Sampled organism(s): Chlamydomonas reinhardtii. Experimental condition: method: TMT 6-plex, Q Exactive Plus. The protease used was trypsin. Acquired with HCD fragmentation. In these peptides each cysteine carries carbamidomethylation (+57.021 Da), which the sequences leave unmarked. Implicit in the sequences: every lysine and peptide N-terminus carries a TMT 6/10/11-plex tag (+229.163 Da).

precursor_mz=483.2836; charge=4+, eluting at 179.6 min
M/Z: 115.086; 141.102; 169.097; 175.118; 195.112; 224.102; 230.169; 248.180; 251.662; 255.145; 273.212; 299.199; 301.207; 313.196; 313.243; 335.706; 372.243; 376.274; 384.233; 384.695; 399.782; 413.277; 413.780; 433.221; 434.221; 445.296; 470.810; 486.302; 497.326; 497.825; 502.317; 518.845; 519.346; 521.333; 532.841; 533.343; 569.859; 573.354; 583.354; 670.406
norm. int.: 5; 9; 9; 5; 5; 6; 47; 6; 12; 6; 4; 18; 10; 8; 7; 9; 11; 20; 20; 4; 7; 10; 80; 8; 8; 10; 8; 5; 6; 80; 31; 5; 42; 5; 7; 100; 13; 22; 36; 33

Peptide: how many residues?
Peptide length = 13 residues.

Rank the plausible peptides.
AAPKPAAPPAGS[Phospho]K
Probability: 99%

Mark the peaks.
141.102 (internal AP-CO); 169.097 (internal AP); 195.112 (internal PP); 230.169 (tag ion); 251.662 (y3-H3PO4 2+); 273.212 (a1); 301.207 (b1); 335.706 (y5-H3PO4 2+); 372.243 (b2); 376.274 (y1); 384.233 (y6-H3PO4 2+); 384.695 (y5 2+); 413.780 (b4 2+); 433.221 (y6 2+); 445.296 (y2-H3PO4); 497.825 (b6 2+); 502.317 (y3-H3PO4); 533.343 (b7 2+); 573.354 (y4-H3PO4); 670.406 (y5-H3PO4)